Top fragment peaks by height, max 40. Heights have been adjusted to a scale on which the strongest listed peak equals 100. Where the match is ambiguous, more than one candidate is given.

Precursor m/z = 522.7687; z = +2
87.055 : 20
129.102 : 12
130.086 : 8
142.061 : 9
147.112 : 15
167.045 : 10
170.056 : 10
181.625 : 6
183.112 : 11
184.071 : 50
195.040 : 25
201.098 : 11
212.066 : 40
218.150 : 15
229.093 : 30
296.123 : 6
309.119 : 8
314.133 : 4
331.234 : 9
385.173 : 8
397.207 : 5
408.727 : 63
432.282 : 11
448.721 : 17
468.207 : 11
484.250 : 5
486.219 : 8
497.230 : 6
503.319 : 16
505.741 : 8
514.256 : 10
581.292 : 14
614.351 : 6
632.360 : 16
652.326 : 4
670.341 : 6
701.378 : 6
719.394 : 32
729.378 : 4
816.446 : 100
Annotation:
a1 87.055
y1-H2O 129.102
y1-NH3 130.086
y1 147.112
a2 201.098
b2-NH3 212.066
y2 218.150
b2 229.093
internal PSE-H2O 296.123
b3-NH3 309.119
internal PSE 314.133
y3 331.234
internal PSEA 385.173
y8 2+ 408.727
y4 432.282
internal PSEAT 486.219
y5 503.319
prec-NH3 2+ 514.256
y6-H2O 614.351
y6 632.360
y7-H2O 701.378
y7 719.394
y8 816.446
Candidate: NNPSEATIAK (0.99)
Modified residues: none; Elemental formula: C43H73N13O17; Calculated mass: 1043.5247 Da; Mass error: -1.8 ppm; Matched intensity: 69%; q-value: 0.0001; Neutral mass: 1043.523 Da; Peptide ends: one end was not made by the enzyme; Residues whose order the peaks leave open: none

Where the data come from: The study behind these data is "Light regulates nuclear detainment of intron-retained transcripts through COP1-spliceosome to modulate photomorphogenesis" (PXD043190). Organism(s): Arabidopsis thaliana. Conditions of this sample: genotype: DCS1 overexpression (YFP tag); treatment: immunoprecipitation bait DCS1 (YFP tag). Peptides were produced with trypsin as the protease. These are HCD spectra acquired on Orbitrap Fusion.